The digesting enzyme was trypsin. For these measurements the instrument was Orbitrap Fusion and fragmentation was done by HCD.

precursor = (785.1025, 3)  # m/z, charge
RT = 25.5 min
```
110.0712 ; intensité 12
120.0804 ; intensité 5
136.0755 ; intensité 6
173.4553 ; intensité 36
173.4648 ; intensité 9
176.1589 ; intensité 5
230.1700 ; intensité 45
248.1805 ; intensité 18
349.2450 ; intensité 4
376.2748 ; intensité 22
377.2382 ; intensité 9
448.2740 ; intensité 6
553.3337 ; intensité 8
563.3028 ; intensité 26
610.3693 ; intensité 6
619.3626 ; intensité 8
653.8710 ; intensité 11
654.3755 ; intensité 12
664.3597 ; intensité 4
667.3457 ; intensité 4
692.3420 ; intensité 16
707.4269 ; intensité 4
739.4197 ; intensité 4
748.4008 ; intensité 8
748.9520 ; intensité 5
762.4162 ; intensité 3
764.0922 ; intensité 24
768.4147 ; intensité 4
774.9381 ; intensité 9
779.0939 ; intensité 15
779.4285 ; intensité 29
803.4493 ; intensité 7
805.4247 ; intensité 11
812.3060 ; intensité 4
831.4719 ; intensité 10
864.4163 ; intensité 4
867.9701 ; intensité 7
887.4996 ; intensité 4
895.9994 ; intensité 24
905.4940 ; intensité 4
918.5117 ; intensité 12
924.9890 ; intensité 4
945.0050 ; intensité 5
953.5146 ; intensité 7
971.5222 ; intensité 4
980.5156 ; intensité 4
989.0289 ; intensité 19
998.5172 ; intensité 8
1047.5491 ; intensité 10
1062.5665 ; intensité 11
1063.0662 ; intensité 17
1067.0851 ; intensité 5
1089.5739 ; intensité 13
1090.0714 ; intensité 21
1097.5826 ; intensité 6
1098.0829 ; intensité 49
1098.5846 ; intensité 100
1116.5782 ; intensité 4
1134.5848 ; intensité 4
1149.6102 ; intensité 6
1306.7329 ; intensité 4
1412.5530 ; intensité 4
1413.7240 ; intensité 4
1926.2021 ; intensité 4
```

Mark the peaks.
immonium F (120.0804) | intact tag (230.1700) | a1+ (349.2450) | y1+ (376.2748) | b1+ (377.2382) | b2+ (448.2740) | y5++ (553.3337) | b3+ (563.3028) | y3+ (619.3626) | y7++ (653.8710) | y7++ isotope (654.3755) | b4+ (692.3420) | y4+ (748.4008) | y9++ (774.9381) | precursor-H2O+++ (779.0939) | precursor-NH3+++ (779.4285) | b10++ (803.4493) | b5+ (805.4247) | y10++ (831.4719) | b11++ (867.9701) | y11++ (895.9994) | b6+ (918.5117) | b12++ (924.9890) | y12-NH3++ (945.0050) | y12++ (953.5146) | b13-H2O++ (980.5156) | y13++ (989.0289) | b7+ (1047.5491) | b8-H2O+ (1116.5782) | b8+ (1134.5848) | y7+ (1306.7329)

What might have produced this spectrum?
- (tmt)-FADEILESNK(tmt)ENEK(tmt) (0.99)

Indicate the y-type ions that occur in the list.
y1, y3, y4, y5, y7, y9, y10, y11, y12 and y13.

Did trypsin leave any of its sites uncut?
After K10; 1 in total.

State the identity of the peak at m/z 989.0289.
mz=989.0289; ion=y13++; description=the last 13 residues (ADEILESNKENEK), charge 2+